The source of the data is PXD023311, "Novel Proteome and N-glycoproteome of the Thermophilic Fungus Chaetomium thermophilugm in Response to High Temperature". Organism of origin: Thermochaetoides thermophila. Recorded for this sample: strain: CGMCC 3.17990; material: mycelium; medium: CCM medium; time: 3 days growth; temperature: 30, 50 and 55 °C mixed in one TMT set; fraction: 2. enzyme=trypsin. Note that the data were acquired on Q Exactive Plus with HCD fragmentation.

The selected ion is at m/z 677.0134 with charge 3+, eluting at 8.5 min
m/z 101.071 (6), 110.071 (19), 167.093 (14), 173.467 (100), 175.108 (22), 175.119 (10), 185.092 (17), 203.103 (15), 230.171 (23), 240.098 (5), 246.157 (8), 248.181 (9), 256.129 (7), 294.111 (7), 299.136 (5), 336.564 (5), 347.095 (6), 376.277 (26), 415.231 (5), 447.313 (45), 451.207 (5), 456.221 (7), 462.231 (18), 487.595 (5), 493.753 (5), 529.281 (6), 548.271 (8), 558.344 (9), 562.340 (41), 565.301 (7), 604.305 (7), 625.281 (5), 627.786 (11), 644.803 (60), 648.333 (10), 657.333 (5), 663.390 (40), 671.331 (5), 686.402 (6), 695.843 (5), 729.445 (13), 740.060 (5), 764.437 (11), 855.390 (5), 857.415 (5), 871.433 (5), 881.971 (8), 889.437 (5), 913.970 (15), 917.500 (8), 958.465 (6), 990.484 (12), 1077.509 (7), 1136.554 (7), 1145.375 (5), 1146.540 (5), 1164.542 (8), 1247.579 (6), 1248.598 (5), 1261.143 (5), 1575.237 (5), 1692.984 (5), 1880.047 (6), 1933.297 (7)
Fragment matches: 175.108 -> a2 | 185.092 -> b2-H2O | 203.103 -> b2 | 230.171 -> whole tag | 256.129 -> b3-H2O | 376.277 -> y1 | 447.313 -> y2 | 562.340 -> y3 | 604.305 -> b6 | 663.390 -> y4 | 671.331 -> precursor-NH3(3+) | 764.437 -> y5 | 871.433 -> b9-H2O | 889.437 -> b9 | 913.970 -> y16(2+) | 990.484 -> b10 | 1077.509 -> b11 | 1136.554 -> a12 | 1146.540 -> b12-H2O | 1164.542 -> b12 | 1247.579 -> b13-H2O
Peptide call: TTASSRPSTTSSTTTDAK(+229.16) (confidence 99%)
Molecular formula: C78[13C]4H142N23[15N]O35 | Calculated monoisotopic mass: 2028.0174 Da | Error: +0.5 ppm | Explained intensity: 41% | From protein: Uncharacterized protein (CTHT_0043130, G0SAQ6) | Residues: 307-324